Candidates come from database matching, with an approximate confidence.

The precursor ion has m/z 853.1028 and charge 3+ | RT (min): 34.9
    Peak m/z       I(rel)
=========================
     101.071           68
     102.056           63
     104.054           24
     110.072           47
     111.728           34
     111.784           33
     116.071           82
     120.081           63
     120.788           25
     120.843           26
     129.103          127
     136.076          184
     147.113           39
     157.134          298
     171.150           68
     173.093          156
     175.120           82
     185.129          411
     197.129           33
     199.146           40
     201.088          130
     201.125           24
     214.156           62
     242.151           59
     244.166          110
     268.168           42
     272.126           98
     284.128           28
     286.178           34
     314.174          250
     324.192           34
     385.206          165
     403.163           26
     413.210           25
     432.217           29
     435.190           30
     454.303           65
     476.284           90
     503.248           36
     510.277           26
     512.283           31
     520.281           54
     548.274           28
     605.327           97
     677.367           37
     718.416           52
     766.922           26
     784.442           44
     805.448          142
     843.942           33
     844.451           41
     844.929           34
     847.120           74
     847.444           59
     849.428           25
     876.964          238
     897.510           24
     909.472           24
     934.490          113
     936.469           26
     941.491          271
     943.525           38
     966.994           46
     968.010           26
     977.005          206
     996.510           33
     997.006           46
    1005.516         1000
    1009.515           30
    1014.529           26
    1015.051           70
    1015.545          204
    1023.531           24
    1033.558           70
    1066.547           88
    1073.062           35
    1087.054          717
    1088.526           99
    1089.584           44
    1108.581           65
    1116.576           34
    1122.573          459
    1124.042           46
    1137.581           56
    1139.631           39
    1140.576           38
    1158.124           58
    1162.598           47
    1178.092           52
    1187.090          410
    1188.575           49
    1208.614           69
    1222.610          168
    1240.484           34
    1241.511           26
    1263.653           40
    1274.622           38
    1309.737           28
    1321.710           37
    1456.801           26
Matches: {"LAEAYGAEGYRITEVESLESTLR": 0.99}
Molecular formula: C111H177N29O40
Bond coverage: 18 of 22
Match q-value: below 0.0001
Organism: Nitratidesulfovibrio vulgaris
Order taken from the database: G9-Y10, R11-I12, S20-L22
Identified fragments:
| m/z | ion |
|---|---|
| 1005.516 | y18²⁺ |
| 1087.054 | y19²⁺ |
| 1122.573 | y20²⁺ |
| 185.129 | b2 |
| 1187.090 | y21²⁺ |
| 157.134 | a2 |
| 941.491 | y16²⁺ |
| 314.174 | b3 |
| 876.964 | y15²⁺ |
| 977.005 | y17²⁺ |
| 1015.545 | y9-H2O |
| 136.076 | imm(Y) |
| 1222.610 | y22²⁺ |
| 385.206 | b4 |
| 173.093 | internal AE-CO |
| 805.448 | y7 |
| 201.088 | internal AE |
| 934.490 | y8 |
| 272.126 | internal AEA |
| 605.327 | y5 |
| 476.284 | y4 |
| 175.120 | y1 |
| 1033.558 | y9 |
| 102.056 | imm(E) |
| 520.281 | a5 |
| 1178.092 | y21-H2O²⁺ |
| 718.416 | y6 |
| 1162.598 | y10 |
| 997.006 | y18-NH3²⁺ |
| 1263.653 | y11 |
| 286.178 | a3 |
| 996.510 | y18-H2O²⁺ |
| 435.190 | internal AEAY |
| 548.274 | b5 |
| 968.010 | y17-H2O²⁺ |
| 766.922 | y13²⁺ |
| 201.125 | internal SL |
Apparently also in the isolation window: VVQNAIDDM(ox)VFAVEEGKEIPLPK (3+), giving y1 147.113, b2 199.146, y2 244.166, y4 454.303, b5 512.283, y10 1139.631, y12 1309.737

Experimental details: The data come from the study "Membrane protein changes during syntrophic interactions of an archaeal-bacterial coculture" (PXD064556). Species listed for the study: Nitratidesulfovibrio vulgaris str. Hildenborough and Methanococcus maripaludis S2. Conditions of this sample: material: whole cells; medium: CCMA medium, anaerobic, 37 °C; time: stationary phase. Digestion of the proteins employed trypsin. Recorded with HCD fragmentation (instrument: Orbitrap Exploris 480).